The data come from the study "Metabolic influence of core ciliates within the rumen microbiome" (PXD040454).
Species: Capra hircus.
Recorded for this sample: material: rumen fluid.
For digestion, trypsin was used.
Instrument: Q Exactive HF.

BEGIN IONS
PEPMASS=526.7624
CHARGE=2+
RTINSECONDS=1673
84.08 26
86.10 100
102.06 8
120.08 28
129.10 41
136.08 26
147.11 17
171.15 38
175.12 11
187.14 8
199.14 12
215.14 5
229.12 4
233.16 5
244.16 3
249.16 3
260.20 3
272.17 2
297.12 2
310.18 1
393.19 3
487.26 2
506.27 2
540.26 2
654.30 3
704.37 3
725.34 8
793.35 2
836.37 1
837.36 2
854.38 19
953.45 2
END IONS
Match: VVEANFMSR - 0.99
Chemical formula: C45H73N13O14S
Precursor error: -1.7 ppm
Matched intensity: 36%
Cleavages seen: 7 of 8
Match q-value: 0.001
Residues the ladder does not order: M7-S8
Annotated peaks: imm. E (102.06); imm. F (120.08); a(2) (171.15); y(1) (175.12); b(2) (199.14); b(3)-H2O (310.18); y(3) (393.19); y(4) (540.26); y(5) (654.30); y(6) (725.34); y(7)-H2O (836.37); y(7)-NH3 (837.36); y(7) (854.38); y(8) (953.45)